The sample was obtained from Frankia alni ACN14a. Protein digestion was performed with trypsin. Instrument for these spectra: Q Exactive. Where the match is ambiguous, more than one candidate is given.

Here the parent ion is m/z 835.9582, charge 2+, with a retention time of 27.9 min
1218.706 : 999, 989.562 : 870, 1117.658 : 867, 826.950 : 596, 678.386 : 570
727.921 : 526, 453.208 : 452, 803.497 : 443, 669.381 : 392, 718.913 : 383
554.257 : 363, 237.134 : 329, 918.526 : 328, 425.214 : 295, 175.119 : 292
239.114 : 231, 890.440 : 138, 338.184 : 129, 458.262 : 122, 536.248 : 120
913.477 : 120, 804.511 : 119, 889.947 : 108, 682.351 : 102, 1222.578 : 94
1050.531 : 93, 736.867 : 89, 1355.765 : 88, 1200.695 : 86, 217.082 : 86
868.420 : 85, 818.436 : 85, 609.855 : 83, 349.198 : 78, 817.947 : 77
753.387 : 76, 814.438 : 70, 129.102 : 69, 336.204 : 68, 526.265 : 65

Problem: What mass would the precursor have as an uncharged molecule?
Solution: The neutral mass is 1669.902 Da, from (m/z − 1.00728) × 2.

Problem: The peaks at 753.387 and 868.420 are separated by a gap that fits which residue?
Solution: The spacing comes out at 115.033. That corresponds to aspartate (D), residue mass 115.027.

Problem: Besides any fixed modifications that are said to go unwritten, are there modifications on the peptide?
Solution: No.

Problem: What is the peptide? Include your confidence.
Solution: TDVHTKADSTTLLIR
Match probability: 99%

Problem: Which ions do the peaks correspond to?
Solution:
175.119: y1
803.497: y7
918.526: y8
989.562: y9
1117.658: y10
1218.706: y11
609.855: y11²⁺
1355.765: y12
678.386: y12²⁺
727.921: y13²⁺
217.082: b2
453.208: b4
554.257: b5
682.351: b6
753.387: b7
868.420: b8
1200.695: y11-H2O
669.381: y12-H2O²⁺
718.913: y13-H2O²⁺
536.248: b5-H2O
425.214: a4
526.265: a5
826.950: p-H2O²⁺
237.134: int VH
239.114: int HT
338.184: int VHT

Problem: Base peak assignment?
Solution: The peak at m/z 1218.706 belongs to y11, i.e. the last 11 residues (TKADSTTLLIR), charge 1+.

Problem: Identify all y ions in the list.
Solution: y1, y7, y8, y9, y10, y11, y12 and y13.

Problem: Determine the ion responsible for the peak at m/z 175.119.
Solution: At m/z 175.119: y1, corresponding to the last residue (R), charge 1+.

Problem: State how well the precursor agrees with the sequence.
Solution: The calculated m/z is 835.9572, so the error is +1.2 ppm.